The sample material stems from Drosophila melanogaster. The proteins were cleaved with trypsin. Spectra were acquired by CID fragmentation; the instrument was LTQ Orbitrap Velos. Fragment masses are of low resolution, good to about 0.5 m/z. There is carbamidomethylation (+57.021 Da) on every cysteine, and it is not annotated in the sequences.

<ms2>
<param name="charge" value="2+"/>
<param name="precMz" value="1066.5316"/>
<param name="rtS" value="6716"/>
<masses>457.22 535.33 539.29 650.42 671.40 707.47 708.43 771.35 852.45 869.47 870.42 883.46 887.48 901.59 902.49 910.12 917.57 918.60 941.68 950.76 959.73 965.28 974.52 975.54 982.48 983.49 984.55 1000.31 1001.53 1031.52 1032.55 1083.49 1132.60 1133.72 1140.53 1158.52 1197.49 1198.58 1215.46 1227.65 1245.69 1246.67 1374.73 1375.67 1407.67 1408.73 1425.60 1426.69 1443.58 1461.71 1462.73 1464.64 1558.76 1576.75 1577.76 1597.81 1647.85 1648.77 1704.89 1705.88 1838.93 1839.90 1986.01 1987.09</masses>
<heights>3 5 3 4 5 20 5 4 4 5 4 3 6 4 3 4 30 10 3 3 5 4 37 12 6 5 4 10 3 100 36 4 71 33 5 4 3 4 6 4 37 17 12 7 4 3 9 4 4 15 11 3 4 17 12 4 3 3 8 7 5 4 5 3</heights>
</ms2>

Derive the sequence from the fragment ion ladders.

From precursor m/z 1066.5316 and charge 2+, the neutral mass comes to 2131.049 Da.

The y ions, taken from the C-terminus, build up from water plus a proton (19.018):
y 535.33: +516.31 = a gap, not read here
y 650.42: +115.09 = D
y 707.47: +57.05 = G
y 917.57: +210.10 = a gap that may be L/I + P (this step gives no order)
y 974.52: +56.95 = G
y 1031.52: +57.00 = G
y 1132.60: +101.08 = T
y 1245.69: +113.09 = L/I
y 1374.73: +129.04 = E
y 1461.71: +86.98 = S
y 1576.75: +115.04 = D
y 1647.85: +71.10 = A
y 1704.89: +57.04 = G
End of the y ladder to MH+: 427.17 = a gap, not read here

b ions, from the N-terminus, starting at a proton (1.007):
b 671.40: +670.39 = a gap, not read here
b 887.48: +216.08 = a gap that may be D + T, or E + S (this step gives no order)
b 1000.31: +112.83 = L/I
b 1158.52: +158.21 = a gap that may be A + S, or G + T (this step gives no order)
b 1215.46: +56.94 = G
b 1425.60: +210.14 = a gap that may be L/I + P (this step gives no order)
b 1597.81: +172.21 = a gap that may be A + T, or D + G (this step gives no order)
b 1838.93: +241.12 = a gap that may be K/Q + L/I (this step gives no order)
b 1986.01: +147.08 = F
The gap from the last b ion to the whole peptide (MH+, less water) is 128.04, which corresponds to K/Q

Reading, N- to C-terminus: [427.17]GADSELTGG[210.14]GD[241.12]F(K/Q) (unresolved stretches are given as masses). I and L are not distinguished.

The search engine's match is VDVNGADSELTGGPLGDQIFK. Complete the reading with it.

427.17 = VDVN (calculated 427.207)
210.14 = PL (calculated 210.137)
241.12 = QI (calculated 241.143)
Total: 2131.043 Da calculated, 2131.049 Da from the precursor.

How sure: 99%
Fragment assignments:
a5 457.22
y4 535.33
b6-NH3 539.29
y5 650.42
b7 671.40
y6 707.47
y6 isotope 708.43
b9-H2O 869.47
b9 887.48
y18 2+ 910.12
y8 917.57
y8 isotope 918.60
y19 2+ 959.73
y9 974.52
y9 isotope 975.54
b10-H2O 982.48
b10 1000.31
y10 1031.52
y10 isotope 1032.55
b11-H2O 1083.49
y11 1132.60
y11 isotope 1133.72
b12-H2O 1140.53
b12 1158.52
b13-H2O 1197.49
b13-NH3 1198.58
b13 1215.46
y12-H2O 1227.65
y12 1245.69
y12 isotope 1246.67
y13 1374.73
y13 isotope 1375.67
b15-H2O 1407.67
b15 1425.60
b15 isotope 1426.69
y14 1461.71
y14 isotope 1462.73
b16-H2O 1464.64
y15-H2O 1558.76
y15 1576.75
y15 isotope 1577.76
b17 1597.81
y16 1647.85
y16 isotope 1648.77
y17 1704.89
y17 isotope 1705.88
b19 1838.93
b19 isotope 1839.90
b20 1986.01
b20 isotope 1987.09